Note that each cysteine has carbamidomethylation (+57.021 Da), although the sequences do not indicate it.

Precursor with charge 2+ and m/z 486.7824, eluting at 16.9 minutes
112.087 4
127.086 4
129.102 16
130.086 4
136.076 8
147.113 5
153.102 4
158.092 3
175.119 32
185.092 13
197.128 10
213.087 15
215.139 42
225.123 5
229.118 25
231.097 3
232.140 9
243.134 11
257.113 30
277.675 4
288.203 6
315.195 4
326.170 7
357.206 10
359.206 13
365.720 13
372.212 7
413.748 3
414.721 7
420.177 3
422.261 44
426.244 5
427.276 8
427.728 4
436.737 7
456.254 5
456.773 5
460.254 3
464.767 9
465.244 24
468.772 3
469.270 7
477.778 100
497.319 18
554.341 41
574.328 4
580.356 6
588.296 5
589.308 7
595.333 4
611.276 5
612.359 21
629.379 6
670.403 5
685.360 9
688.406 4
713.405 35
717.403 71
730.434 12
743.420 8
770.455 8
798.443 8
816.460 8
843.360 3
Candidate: ELTGQRLR
Match confidence: 98%
Runners-up: -
Mods: none | Chemical formula: C40H73N15O13 | Error: -1.0 ppm | Stretches of unproven order: G4-R6
Peak identities: imm. R-17 at 112.087 | y1-17 at 158.092 | y1 at 175.119 | a2 at 215.139 | b2-18 at 225.123 | b2 at 243.134 | y2 at 288.203 | y5^2 at 315.195 | b3-18 at 326.170 | y6-17^2 at 357.206 | y6^2 at 365.720 | y7-17^2 at 413.748 | y7^2 at 422.261 | y3-17 at 427.276 | precursor-18^2 at 477.778 | y5-17 at 612.359 | y5 at 629.379 | b6 at 685.360 | y6-17 at 713.405 | y6 at 730.434 | a7 at 770.455 | b7 at 798.443

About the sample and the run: Recorded for this sample: run type: standard. The peptide ions were fragmented by HCD. Material: synthetic peptides.